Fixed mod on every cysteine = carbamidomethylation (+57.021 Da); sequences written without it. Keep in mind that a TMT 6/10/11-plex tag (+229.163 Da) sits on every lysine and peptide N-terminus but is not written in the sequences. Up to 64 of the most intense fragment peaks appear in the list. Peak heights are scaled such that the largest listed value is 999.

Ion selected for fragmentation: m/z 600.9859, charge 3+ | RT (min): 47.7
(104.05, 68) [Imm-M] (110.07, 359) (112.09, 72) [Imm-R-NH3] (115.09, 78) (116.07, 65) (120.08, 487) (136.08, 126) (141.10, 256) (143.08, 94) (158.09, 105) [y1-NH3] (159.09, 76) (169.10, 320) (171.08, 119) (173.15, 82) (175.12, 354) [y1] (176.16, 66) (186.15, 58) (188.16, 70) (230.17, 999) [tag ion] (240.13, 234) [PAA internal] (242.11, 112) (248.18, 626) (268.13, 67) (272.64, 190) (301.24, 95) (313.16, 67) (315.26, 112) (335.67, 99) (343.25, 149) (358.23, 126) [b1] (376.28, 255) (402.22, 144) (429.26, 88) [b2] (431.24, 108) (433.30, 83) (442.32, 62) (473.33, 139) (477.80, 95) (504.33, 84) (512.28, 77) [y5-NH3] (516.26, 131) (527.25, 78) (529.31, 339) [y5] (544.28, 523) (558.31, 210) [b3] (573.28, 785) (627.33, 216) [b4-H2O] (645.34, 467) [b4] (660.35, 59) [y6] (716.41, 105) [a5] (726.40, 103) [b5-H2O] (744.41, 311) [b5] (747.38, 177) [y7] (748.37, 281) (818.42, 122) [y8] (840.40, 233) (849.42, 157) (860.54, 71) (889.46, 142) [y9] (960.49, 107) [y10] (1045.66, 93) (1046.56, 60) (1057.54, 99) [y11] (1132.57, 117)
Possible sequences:
1) QAESVPAAASMPLGSR | 99%
Modifications: only the fixed ones
Error: -2.4 ppm
Protein match: 2',3'-cyclic-nucleotide 3'-phosphodiesterase (CNP, I3IXM1)
Protein positions: 556-571
Organism: Oreochromis niloticus
Order not shown by the fragments: P12-S15

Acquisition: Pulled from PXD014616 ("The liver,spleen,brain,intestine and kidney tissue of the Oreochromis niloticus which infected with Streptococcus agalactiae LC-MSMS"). The origin of the sample is Oreochromis niloticus niloticus. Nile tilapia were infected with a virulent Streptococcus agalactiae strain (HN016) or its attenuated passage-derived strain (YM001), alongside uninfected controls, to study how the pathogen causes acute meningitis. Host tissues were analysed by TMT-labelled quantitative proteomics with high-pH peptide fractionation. Recorded for this sample: fraction: 10. Protein digestion was performed with trypsin. Mass spectrometer: Q Exactive. Fragmentation method: HCD.